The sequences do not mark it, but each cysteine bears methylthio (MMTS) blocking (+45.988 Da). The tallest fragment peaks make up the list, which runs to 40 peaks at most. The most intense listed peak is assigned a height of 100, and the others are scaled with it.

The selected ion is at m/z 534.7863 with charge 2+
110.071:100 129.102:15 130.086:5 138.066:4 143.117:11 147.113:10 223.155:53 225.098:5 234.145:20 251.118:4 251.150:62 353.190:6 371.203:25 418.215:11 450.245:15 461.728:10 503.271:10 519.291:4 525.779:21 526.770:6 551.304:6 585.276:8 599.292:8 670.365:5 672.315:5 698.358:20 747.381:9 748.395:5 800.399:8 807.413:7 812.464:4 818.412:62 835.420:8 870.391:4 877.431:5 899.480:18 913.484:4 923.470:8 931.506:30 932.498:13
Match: HLANYVHSK - very strong
PTMs: none | Formula: C48H73N15O13 | Calculated monoisotopic mass: 1067.5512 Da | Intensity explained: 78% | Protein: Alpha-galactosidase (Gla, A0ABK0LNX9) | Observed mass: 1067.558 Da | Order taken from the database: N4-Y5
What each peak is:
110.071 100 Imm-H
129.102 15 y1-H2O
130.086 5 y1-NH3
138.066 4 unknown
143.117 11 unknown
147.113 10 y1
223.155 53 a2
225.098 5 HS internal
234.145 20 y2
251.118 4 unknown
251.150 62 b2
353.190 6 y3-H2O
371.203 25 y3
418.215 11 b7++
450.245 15 unknown
461.728 10 b8++
503.271 10 unknown
519.291 4 unknown
525.779 21 precursor-H2O++
526.770 6 unknown
551.304 6 unknown
585.276 8 unknown
599.292 8 b5
670.365 5 a6
672.315 5 unknown
698.358 20 b6
747.381 9 y6
748.395 5 unknown
800.399 8 y7-H2O
807.413 7 unknown
812.464 4 unknown
818.412 62 y7
835.420 8 b7
870.391 4 unknown
877.431 5 unknown
899.480 18 unknown
913.484 4 y8-H2O
923.470 8 unknown
931.506 30 y8
932.498 13 unknown

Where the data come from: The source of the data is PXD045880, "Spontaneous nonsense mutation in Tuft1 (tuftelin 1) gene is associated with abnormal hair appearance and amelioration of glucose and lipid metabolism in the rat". The sample under study is from Rattus norvegicus. Experimental condition: strain: BXH6 recombinant inbred; material: liver; genotype: wild type. For digestion, trypsin was used. Instrument: Orbitrap Exploris 480; fragmentation: HCD.